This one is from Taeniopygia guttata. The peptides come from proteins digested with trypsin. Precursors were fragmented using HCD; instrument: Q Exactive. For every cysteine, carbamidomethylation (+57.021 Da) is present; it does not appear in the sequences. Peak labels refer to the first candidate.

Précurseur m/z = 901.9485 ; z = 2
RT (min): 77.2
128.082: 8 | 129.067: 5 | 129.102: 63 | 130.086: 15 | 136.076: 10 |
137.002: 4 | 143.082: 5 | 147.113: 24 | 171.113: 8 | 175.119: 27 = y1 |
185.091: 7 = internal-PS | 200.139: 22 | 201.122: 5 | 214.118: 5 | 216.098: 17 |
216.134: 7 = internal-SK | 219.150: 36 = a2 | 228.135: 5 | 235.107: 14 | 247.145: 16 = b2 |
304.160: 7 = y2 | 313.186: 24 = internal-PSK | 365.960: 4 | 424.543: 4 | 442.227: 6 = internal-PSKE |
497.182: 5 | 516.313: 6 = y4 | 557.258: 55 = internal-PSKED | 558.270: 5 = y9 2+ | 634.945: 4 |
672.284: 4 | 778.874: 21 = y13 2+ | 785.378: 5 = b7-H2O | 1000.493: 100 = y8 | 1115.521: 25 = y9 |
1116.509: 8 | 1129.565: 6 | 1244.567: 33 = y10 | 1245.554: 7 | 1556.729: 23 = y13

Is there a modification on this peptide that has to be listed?
No modifications to list.

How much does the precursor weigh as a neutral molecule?
Take the m/z, subtract 1.00728, multiply what remains by 2, and you get 1801.882 Da.

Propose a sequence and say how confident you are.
{"FVPSKEDPEEEVLER": 0.99}

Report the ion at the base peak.
Ion: y8. m/z: 1000.493. Corresponds to the last 8 residues (PEEEVLER), charge 1+.

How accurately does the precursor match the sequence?
Compared with the calculated m/z (901.9440), the error amounts to +5.0 ppm.

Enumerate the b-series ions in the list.
b2.

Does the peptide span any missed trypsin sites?
Number missed: 1, directly after K5.